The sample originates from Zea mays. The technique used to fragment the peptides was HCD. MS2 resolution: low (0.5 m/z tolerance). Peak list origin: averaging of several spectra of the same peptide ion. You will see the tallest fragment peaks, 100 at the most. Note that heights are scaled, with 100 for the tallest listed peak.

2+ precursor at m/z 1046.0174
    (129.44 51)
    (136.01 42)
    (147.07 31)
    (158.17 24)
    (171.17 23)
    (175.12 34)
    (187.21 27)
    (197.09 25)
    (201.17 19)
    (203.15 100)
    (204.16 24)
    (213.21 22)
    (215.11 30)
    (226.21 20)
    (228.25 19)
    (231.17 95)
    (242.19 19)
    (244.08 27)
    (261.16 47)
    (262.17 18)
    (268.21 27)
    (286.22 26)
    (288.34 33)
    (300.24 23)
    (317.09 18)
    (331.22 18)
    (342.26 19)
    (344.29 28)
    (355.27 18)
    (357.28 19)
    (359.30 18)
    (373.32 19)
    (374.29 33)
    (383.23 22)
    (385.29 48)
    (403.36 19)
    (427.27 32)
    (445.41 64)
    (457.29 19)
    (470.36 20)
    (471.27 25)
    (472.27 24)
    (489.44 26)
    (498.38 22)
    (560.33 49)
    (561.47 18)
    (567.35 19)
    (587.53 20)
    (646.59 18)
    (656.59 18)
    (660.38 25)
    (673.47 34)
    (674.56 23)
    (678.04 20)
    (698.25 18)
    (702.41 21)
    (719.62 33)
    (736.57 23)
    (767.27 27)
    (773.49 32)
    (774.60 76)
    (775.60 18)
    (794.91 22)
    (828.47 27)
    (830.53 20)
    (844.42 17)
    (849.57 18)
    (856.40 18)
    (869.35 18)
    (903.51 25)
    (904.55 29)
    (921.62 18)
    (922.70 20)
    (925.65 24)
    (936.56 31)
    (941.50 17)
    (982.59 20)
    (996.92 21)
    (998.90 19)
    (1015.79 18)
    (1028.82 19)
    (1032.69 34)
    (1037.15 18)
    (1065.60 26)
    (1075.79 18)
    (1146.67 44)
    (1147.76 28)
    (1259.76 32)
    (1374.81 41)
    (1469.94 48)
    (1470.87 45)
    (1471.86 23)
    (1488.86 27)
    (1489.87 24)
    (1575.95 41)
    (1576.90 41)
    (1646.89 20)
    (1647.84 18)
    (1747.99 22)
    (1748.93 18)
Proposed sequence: MVITASNDLNEETIDALNK
Est. probability: 99%
Other possibilities: none
Monoisotopic mass: 2090.0201 Da; Matched intensity: 40%
Peak annotations: 147.07 (y1), 203.15 (a2), 213.21 (b2-H2O), 231.17 (b2), 261.16 (y2), 344.29 (b3), 357.28 (y3-NH3), 374.29 (y3), 427.27 (b4-H2O or y4-H2O), 445.41 (y4 or b4), 498.38 (b5-H2O), 560.33 (y5), 561.47 (y5 13C), 673.47 (y6), 774.60 (y7), 775.60 (y7 13C), 903.51 (y8), 1032.69 (y9), 1037.15 (p-H2O(2+)), 1146.67 (y10), 1147.76 (y10 13C), 1259.76 (y11), 1374.81 (y12), 1488.86 (y13), 1489.87 (y13 13C), 1575.95 (y14), 1576.90 (y14 13C), 1646.89 (y15 or b15), 1747.99 (y16), 1748.93 (y16 13C)